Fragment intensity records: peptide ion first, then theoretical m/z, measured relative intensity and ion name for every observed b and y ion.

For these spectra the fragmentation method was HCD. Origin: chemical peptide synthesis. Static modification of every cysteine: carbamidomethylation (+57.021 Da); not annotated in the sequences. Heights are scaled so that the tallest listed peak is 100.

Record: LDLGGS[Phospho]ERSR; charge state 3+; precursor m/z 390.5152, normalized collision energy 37
175.119 100 y1+
209.630 26 y3++
229.118 47 b2+
262.151 33 y2+
274.151 17 y4++
399.224 4 b4+

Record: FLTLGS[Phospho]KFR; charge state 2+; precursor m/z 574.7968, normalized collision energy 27
175.119 17 y1+
261.160 92 b2+
322.187 11 y2+
362.207 41 b3+
394.197 7 y6++
444.721 100 y7++
450.282 14 y3+
501.263 31 y8++
617.281 8 y4+
674.302 31 y5+
787.386 37 y6+
888.434 100 y7+
1001.518 6 y8+

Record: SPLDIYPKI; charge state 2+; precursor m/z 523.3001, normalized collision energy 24
132.102 8 y1+
185.092 39 b2+
260.197 12 y2+
298.176 24 b3+
357.250 65 y3+
413.203 39 b4+
431.258 15 y7++
457.753 18 b8++
479.784 100 y8++
520.313 47 y4+
526.287 36 b5+
633.397 30 y5+
689.350 35 b6+
748.424 63 y6+
786.403 9 b7+
861.508 55 y7+
914.498 7 b8+
958.561 3 y8+

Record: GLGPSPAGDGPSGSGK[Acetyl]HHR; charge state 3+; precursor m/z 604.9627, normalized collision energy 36
171.113 21 b2+
175.119 24 y1+
228.134 16 b3+
312.178 32 y2+
325.187 19 b4+
382.202 7 y6++
410.712 5 y7++
449.237 16 y3+
502.755 21 y9++
531.265 64 y10++
588.779 7 y11++
617.290 47 y12++
652.808 52 y13++
676.364 16 y5+
701.335 100 y14++
744.851 29 y15++
763.396 9 y6+
820.417 22 y7+
907.449 19 y8+
1004.502 15 y9+
1061.524 31 y10+
1233.572 16 y12+